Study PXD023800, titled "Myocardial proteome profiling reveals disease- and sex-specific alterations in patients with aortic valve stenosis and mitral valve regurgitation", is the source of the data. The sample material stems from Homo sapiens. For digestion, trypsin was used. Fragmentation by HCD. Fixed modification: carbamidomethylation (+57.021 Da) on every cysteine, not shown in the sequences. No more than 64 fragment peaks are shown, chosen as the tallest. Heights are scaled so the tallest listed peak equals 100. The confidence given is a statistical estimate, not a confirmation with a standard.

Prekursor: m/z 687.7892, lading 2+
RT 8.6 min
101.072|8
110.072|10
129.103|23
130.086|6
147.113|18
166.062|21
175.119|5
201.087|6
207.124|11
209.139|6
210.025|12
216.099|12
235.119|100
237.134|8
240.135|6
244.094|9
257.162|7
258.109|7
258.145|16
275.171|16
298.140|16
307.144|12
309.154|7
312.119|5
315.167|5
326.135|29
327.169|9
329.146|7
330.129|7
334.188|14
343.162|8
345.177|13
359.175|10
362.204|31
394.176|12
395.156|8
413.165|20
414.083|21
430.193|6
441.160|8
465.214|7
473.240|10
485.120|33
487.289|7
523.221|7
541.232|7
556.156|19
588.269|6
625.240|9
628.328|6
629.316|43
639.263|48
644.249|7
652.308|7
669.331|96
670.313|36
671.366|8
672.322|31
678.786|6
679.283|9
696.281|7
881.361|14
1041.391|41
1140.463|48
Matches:
* PHVCGQACASCK (0.99)
Molecular formula: C53H87N19O18S3
Theoretical neutral mass: 1373.5639 Da
Precursor error: -0.0 ppm
Share of listed intensity explained: 38%
Cleavages seen: 10 of 11
Protein match: Laminin subunit alpha-5 (LAMA5, O15230)
Organism: Homo sapiens
Residues whose order the peaks leave open: G5-Q6
Interpreted peaks: 235.119 -> b2 | 1140.463 -> y10 | 639.263 -> y11++ | 1041.391 -> y9 | 129.103 -> y1-H2O | 147.113 -> y1 | 334.188 -> b3 | 881.361 -> y8 | 307.144 -> y2 | 394.176 -> y3 | 207.124 -> a2 | 110.072 -> immonium H | 625.240 -> y5 | 679.283 -> p-NH3++ | 101.072 -> immonium Q | 465.214 -> y4 | 696.281 -> y6 | 130.086 -> y1-NH3 | 678.786 -> p-H2O++